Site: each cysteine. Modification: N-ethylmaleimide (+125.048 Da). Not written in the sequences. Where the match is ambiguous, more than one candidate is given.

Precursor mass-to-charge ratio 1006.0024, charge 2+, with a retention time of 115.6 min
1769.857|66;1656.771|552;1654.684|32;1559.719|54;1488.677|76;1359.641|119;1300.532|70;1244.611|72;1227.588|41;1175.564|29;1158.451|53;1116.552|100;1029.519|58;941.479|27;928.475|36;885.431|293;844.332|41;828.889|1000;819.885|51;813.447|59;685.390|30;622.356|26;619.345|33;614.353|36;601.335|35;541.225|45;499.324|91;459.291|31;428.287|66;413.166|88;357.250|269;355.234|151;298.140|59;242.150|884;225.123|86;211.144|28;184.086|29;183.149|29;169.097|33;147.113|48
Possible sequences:
  LQIPAEDQSTDQADAAPIK (secure, 99%)
Mods: none
Monoisotopic mass: 2009.9906 Da
Intensity explained: 92%
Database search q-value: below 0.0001
Organism: Drosophila melanogaster
Neutral mass: 2009.990 Da
Order taken from the database: L1-Q2, P17-I18
Matched peaks:
147.113  y1
169.097  internal PA
183.149  internal IP-CO
211.144  internal IP
225.123  b2-NH3
242.150  b2
298.140  internal PAE
355.234  b3
357.250  y3
413.166  internal PAED
428.287  y4
499.324  y5
541.225  internal PAEDQ
614.353  y6
685.390  y7
813.447  y8
819.885  y16-H2O(2+)
828.889  y16(2+)
885.431  y17(2+)
928.475  y9
1029.519  y10
1116.552  y11
1227.588  y12-NH3
1244.611  y12
1359.641  y13
1488.677  y14
1559.719  y15
1656.771  y16
1769.857  y17

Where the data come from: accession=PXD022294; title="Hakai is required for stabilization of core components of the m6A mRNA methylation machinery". Organism: Drosophila melanogaster. The proteins had been digested by trypsin. MS2 spectra: HCD, acquired on Q Exactive Plus.